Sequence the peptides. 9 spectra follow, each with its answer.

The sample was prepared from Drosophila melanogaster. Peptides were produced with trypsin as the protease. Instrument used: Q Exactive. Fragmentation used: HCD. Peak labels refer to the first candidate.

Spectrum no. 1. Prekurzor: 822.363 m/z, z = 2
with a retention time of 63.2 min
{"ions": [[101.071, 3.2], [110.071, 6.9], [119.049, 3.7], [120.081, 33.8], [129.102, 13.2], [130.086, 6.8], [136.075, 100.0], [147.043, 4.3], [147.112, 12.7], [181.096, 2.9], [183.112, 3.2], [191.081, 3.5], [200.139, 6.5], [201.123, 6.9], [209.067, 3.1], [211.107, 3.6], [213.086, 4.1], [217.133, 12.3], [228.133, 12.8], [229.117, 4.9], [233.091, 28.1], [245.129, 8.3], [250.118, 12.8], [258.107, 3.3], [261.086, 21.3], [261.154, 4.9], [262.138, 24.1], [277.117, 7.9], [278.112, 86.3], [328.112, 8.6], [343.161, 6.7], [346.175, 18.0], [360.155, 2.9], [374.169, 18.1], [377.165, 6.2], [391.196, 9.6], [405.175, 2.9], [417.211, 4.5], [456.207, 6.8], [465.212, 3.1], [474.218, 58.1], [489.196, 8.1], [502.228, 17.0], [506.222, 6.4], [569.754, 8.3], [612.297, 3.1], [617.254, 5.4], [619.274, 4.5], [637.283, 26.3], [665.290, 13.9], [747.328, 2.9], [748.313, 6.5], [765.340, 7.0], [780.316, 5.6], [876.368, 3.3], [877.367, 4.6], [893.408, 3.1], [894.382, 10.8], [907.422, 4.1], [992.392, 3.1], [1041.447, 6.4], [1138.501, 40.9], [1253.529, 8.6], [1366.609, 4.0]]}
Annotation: imm(Q) = 101.071, imm(F) = 120.081, y1-18 = 129.102, y1-17 = 130.086, imm(Y) = 136.075, y1 = 147.112, internal NL-28 = 200.139, internal LD-28 = 201.123, internal DP = 213.086, internal PF-28 = 217.133, internal NL = 228.133, internal LD = 229.117, internal PF = 245.129, a2 = 250.118, internal EQ = 258.107, b2-17 = 261.086, y2 = 262.138, internal FE = 277.117, b2 = 278.112, internal PDD = 328.112, internal NLD = 343.161, internal DPF = 360.155, b3-17 = 374.169, y3 = 377.165, b3 = 391.196, internal FEQ = 405.175, y4-18 = 456.207, y4 = 474.218, b4-17 = 489.196, internal PFEQ = 502.228, b4 = 506.222, y9(2+) = 569.754, y5-18 = 619.274, y5 = 637.283, internal PFEQY = 665.290, y6-18 = 747.328, y6-17 = 748.313, y6 = 765.340, y7-18 = 876.368, y7 = 894.382, y8 = 1041.447, y9 = 1138.501, y10 = 1253.529, y11 = 1366.609
Proposed sequence: YNLDPFEQYPDDK
Assignment confidence: 99%
Could also be: none

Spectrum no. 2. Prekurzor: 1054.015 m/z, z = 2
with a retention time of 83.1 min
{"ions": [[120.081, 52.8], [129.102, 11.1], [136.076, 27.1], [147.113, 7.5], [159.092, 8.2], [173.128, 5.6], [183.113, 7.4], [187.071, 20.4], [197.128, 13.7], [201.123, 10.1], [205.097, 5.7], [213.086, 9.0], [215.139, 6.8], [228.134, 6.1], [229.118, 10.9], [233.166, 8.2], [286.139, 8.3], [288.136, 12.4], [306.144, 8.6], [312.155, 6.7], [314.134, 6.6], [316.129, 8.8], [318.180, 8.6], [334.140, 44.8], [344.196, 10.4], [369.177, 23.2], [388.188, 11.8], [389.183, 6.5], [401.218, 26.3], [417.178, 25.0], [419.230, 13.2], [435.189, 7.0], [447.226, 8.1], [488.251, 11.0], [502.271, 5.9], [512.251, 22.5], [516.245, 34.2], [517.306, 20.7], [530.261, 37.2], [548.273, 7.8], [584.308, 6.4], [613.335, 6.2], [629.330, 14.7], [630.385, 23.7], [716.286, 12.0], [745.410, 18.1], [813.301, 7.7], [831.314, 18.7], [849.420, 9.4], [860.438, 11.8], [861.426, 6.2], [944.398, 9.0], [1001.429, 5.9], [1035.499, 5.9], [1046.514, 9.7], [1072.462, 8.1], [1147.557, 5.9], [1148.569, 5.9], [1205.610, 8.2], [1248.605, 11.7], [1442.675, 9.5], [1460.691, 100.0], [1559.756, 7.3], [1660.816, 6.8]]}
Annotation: imm(F) = 120.081, y1-18 = 129.102, y1 = 147.113, imm(W) = 159.092, internal TV-28 = 173.128, internal TV-18 = 183.113, b2 = 187.071, internal VP = 197.128, internal TV = 201.123, internal GF = 205.097, internal PD = 213.086, internal IT = 215.139, internal DI = 229.118, internal DIG = 286.139, internal TW = 288.136, a3 = 306.144, internal VPD = 312.155, internal PDT = 314.134, b3-18 = 316.129, internal GFI = 318.180, b3 = 334.140, internal TTW = 389.183, a4 = 419.230, b4 = 447.226, y5 = 517.306, b5-18 = 530.261, b5 = 548.273, b6-18 = 629.330, y6 = 630.385, internal PDTTWD = 716.286, y7 = 745.410, y8 = 860.438, y9 = 1046.514, y10 = 1147.557, y10 isotope = 1148.569, y11 = 1248.605, y13-18 = 1442.675, y13 = 1460.691, y14 = 1559.756, y15 = 1660.816
Proposed sequence: EGFITVPDTTWDDIGALEK
Assignment confidence: 99%
Could also be: none
Protein: Smallminded, isoform A (smid, Q9VS62)
Location: 651-669

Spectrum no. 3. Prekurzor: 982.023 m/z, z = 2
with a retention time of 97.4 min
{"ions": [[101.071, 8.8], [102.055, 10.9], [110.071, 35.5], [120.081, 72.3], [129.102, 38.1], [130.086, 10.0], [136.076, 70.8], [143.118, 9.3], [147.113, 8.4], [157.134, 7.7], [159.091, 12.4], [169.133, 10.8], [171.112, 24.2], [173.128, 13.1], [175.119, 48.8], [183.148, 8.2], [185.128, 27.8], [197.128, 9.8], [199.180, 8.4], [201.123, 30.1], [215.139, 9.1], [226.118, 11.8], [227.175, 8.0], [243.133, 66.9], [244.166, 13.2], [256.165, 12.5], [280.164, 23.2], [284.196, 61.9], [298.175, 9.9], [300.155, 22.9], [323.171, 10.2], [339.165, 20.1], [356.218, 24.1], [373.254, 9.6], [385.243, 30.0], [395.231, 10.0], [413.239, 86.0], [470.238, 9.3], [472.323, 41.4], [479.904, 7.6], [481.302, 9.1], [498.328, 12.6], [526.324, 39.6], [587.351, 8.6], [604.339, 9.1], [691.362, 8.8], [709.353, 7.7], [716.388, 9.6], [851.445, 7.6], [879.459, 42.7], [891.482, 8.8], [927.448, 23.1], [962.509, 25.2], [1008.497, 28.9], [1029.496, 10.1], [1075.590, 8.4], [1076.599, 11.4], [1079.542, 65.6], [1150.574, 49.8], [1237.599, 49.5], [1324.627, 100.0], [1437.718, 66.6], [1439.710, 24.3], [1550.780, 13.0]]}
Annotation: imm(E) = 102.055, imm(Y) = 136.076, a2 = 143.118, b2 = 171.112, internal IS-28 = 173.128, y1 = 175.119, internal LL-28 = 199.180, internal IS = 201.123, internal LE-28 = 215.139, internal LL = 227.175, internal LE = 243.133, b3 = 284.196, internal LLE = 356.218, y3 = 373.254, a4 = 385.243, b4-18 = 395.231, b4 = 413.239, y4 = 472.323, a5 = 498.328, b5 = 526.324, y5 = 587.351, y6 = 716.388, y7 = 879.459, y8 = 1008.497, y9 = 1079.542, y10 = 1150.574, y11 = 1237.599, y12 = 1324.627, y13 = 1437.718
Proposed sequence: GLLEIISSAAEYEDVVVR
Assignment confidence: 99%
Could also be: none
Protein: U5 small nuclear ribonucleoprotein 200 kDa helicase (Brr2, Q9VUV9)
Location: 1843-1860

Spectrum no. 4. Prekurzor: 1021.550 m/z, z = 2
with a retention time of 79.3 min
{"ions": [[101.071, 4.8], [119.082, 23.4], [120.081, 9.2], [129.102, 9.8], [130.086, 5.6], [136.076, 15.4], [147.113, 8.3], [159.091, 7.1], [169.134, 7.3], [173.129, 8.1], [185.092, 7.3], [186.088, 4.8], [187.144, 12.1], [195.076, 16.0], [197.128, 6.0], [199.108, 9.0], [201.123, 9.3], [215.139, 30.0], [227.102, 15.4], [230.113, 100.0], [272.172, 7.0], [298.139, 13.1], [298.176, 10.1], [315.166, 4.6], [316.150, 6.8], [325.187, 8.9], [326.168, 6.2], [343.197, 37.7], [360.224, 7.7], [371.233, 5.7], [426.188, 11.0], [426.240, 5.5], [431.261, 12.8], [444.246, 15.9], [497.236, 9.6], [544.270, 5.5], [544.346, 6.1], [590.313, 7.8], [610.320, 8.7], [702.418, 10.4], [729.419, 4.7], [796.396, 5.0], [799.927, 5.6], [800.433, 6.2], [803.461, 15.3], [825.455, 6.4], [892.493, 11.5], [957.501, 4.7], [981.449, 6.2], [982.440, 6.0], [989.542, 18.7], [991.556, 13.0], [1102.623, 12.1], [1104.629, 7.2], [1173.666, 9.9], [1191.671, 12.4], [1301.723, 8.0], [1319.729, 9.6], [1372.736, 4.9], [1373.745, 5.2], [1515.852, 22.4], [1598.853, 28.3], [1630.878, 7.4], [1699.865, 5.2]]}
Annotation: imm(Q) = 101.071, y1-18 = 129.102, y1-17 = 130.086, y1 = 147.113, imm(W) = 159.091, internal AN = 186.088, internal LT-28 = 187.144, internal LT-18 = 197.128, internal TP = 199.108, internal LT = 215.139, internal PE = 227.102, b2 = 230.113, internal PEA = 298.139, b3-18 = 325.187, b3-17 = 326.168, b3 = 343.197, y3 = 360.224, y4 = 431.261, b4 = 444.246, internal PEAQA = 497.236, y5 = 544.346, internal PEAQAL = 610.320, y7 = 702.418, y15(2+) = 799.927, y15(2+) isotope = 800.433, y8 = 803.461, y9 = 989.542, y10 = 1102.623, y11 = 1173.666, y12 = 1301.723, y15 = 1598.853
Proposed sequence: TQLTPEAQALWTSALANVK
Assignment confidence: 99%
Could also be: none

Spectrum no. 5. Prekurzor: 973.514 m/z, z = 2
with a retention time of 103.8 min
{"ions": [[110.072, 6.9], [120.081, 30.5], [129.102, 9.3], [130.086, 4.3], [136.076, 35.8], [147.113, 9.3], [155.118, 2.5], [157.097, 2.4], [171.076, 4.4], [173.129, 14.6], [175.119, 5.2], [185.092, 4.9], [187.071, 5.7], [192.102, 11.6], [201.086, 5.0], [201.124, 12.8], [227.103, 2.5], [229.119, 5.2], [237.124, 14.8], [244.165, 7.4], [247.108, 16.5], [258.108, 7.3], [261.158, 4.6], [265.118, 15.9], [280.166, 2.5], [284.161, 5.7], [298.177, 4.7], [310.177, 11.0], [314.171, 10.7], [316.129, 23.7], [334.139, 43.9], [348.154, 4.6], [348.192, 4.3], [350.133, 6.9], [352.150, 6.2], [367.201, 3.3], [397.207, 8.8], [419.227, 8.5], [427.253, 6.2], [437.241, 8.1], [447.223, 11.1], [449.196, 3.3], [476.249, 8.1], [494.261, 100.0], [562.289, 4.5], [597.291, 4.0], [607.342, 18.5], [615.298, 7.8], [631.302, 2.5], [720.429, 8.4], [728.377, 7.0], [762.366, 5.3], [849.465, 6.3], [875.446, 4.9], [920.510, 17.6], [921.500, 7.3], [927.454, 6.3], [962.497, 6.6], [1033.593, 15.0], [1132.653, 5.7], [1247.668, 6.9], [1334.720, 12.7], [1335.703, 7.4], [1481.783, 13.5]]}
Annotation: imm(F) = 120.081, y1-18 = 129.102, y1-17 = 130.086, imm(Y) = 136.076, y1 = 147.113, internal PS-28 = 157.097, internal SI-28 = 173.129, internal PS = 185.092, internal AE = 201.086, internal SI = 201.124, a2 = 237.124, b2-18 = 247.108, internal IF = 261.158, b2 = 265.118, internal LPS-18 = 280.166, internal LPS = 298.177, y2 = 310.177, internal IAE = 314.171, b3-18 = 334.139, internal PSY = 348.154, internal SIF = 348.192, internal FSD = 350.133, b3 = 352.150, y3 = 397.207, internal IAEL = 427.253, b4-18 = 447.223, y4-18 = 476.249, y4 = 494.261, y5 = 607.342, y6 = 720.429, y7 = 849.465, y8 = 920.510, y9 = 1033.593, y10 = 1132.653, y12 = 1334.720, y13 = 1481.783
Proposed sequence: YTSIFSDVIAELLPSYK
Assignment confidence: 99%
Could also be: none
Protein: DNA replication licensing factor Mcm7 (Mcm7, Q9XYU0)
Location: 73-89

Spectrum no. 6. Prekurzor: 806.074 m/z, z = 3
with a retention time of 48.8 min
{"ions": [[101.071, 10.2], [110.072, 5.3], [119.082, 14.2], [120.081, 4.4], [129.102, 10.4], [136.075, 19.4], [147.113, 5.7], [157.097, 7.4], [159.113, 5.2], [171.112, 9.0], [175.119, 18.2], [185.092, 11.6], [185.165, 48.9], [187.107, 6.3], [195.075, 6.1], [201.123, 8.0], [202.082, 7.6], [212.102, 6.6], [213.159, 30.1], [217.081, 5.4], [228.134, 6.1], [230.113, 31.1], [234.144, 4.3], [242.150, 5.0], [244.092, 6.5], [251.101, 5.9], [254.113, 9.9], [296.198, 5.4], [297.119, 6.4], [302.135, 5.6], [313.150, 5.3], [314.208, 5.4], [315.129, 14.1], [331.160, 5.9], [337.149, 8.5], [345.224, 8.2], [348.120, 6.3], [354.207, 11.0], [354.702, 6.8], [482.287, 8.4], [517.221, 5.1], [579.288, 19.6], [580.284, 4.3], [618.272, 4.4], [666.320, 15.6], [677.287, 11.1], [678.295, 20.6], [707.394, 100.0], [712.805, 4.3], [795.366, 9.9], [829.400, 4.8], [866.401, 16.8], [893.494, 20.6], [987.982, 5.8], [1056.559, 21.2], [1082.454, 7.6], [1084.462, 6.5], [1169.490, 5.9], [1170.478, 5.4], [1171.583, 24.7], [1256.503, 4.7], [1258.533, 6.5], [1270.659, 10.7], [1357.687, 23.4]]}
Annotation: imm(Q) = 101.071, imm(H) = 110.072, imm(Y) = 136.075, internal VS-28 = 159.113, internal GL = 171.112, y1 = 175.119, a2 = 185.165, internal VS = 187.107, internal VT = 201.123, internal SN = 202.082, internal TQ-18 = 212.102, b2 = 213.159, internal SE = 217.081, internal TQ = 230.113, internal YS = 251.101, b3-18 = 296.198, internal SVD = 302.135, internal TQT-18 = 313.150, b3 = 314.208, internal TQT = 331.160, y3 = 345.224, y4 = 482.287, y6 = 707.394, b8-17 = 829.400, y8 = 893.494, y18(2+) = 987.982, y9 = 1056.559, y10 = 1171.583, y11 = 1270.659, y12 = 1357.687
Proposed sequence: LVTQTSESNVSVDYSVPQHGLR
Assignment confidence: 99%
Could also be: none
Protein: Translation initiation factor eIF2B subunit beta (eIF2Bbeta, O76863)
Location: 109-130

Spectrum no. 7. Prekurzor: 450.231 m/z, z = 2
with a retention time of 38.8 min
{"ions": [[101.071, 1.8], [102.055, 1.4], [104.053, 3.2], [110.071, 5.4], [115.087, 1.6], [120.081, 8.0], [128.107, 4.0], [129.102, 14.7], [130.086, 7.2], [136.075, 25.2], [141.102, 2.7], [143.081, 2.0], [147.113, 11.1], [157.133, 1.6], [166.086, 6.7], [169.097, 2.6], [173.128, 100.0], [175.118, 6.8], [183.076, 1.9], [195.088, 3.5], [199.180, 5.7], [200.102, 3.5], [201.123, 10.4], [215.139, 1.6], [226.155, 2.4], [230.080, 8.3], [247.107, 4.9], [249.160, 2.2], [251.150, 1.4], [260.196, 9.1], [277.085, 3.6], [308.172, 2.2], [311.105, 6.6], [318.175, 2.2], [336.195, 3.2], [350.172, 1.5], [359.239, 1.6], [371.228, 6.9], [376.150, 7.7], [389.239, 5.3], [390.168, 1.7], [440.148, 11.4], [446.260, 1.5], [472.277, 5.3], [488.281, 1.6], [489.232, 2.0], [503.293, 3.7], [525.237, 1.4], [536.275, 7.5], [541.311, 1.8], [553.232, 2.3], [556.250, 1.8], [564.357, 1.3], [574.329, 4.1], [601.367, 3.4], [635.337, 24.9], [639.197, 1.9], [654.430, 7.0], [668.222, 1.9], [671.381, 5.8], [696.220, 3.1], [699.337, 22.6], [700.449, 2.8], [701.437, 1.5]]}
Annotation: imm(E) = 102.055, imm(M) = 104.053, y1-18 = 129.102, y1-17 = 130.086, imm(Y) = 136.075, y1 = 147.113, a2 = 173.128, b2 = 201.123, y2 = 260.196, internal M[+15.9949]E = 277.085, internal YM[+15.9949] = 311.105, y5-64(2+) = 318.175, a3 = 336.195, y5(2+) = 350.172, y3-18 = 371.228, y3 = 389.239, internal M[+15.9949]EL = 390.168, internal YM[+15.9949]E = 440.148, y4-64 = 472.277, y4 = 536.275, internal LYM[+15.9949]E = 553.232, y5-64 = 635.337, y5 = 699.337
Proposed sequence: SLYM[+15.9949]ELK
Assignment confidence: 99%
Could also be: none
Protein: LD29322p (Dmel\CG8507, Q9VH64)
Location: 83-89

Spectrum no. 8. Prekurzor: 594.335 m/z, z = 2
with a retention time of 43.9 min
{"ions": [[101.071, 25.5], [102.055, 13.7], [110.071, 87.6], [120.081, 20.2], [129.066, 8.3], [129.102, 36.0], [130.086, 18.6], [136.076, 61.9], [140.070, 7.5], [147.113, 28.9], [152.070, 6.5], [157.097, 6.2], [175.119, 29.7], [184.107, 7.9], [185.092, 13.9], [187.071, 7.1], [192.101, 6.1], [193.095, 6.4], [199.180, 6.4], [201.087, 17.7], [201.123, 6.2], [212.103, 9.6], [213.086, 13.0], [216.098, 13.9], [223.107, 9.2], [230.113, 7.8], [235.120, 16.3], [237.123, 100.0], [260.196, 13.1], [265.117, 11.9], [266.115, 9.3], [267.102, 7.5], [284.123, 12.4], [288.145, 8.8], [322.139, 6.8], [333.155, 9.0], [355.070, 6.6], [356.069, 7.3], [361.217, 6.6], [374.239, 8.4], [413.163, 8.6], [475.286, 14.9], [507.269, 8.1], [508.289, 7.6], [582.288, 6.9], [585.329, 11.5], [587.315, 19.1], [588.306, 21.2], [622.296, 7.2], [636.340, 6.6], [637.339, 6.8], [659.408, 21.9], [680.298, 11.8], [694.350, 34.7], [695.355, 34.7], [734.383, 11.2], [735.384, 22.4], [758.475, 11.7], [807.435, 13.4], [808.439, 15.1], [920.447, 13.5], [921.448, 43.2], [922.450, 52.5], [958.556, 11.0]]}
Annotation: a1 = 101.071, imm(E) = 102.055, y1-18 = 129.102, y1-17 = 130.086, y1 = 147.113, b2-18 = 212.103, b2-17 = 213.086, b2 = 230.113, y2 = 260.196, b3-17 = 284.123, y3 = 374.239, b4-17 = 413.163, y4 = 475.286, b6-18 = 582.288, precursor-18(2+) = 585.329, y6 = 659.408, y7 = 758.475, y9 = 958.556
Proposed sequence: QTAEVALTNLK
Assignment confidence: 99%
Could also be: none

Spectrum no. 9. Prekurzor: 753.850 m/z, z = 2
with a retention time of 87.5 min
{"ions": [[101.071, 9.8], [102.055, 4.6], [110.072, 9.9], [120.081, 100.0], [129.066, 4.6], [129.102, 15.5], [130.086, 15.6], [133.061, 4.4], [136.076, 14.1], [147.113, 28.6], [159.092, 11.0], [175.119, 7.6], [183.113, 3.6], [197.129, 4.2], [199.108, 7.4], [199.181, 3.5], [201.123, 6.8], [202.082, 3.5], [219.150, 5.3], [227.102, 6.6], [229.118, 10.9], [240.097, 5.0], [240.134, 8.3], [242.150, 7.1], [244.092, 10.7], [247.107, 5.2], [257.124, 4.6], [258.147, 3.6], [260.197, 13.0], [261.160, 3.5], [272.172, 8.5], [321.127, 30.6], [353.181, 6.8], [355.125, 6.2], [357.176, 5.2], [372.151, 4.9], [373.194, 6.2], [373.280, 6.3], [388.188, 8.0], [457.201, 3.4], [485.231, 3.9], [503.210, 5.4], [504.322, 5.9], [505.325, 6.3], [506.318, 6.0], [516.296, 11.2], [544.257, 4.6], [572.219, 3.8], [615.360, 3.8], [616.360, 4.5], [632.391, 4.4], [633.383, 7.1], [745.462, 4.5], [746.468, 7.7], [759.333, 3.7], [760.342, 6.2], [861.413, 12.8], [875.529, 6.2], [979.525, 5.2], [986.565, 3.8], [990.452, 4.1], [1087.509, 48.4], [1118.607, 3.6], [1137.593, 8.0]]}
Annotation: imm(E) = 102.055, imm(F) = 120.081, y1 = 175.119, y2 = 272.172, b2 = 321.127, y4 = 516.296, y9(2+) = 544.257, internal PETED = 572.219, y7 = 861.413, y8 = 990.452, y9 = 1087.509
Proposed sequence: [+42.0106]-MFVPETEDMLPR
Assignment confidence: 99%
Could also be: none
Protein: Anastral spindle 2, isoform A (ana2, Q9XZ31)
Location: 1-12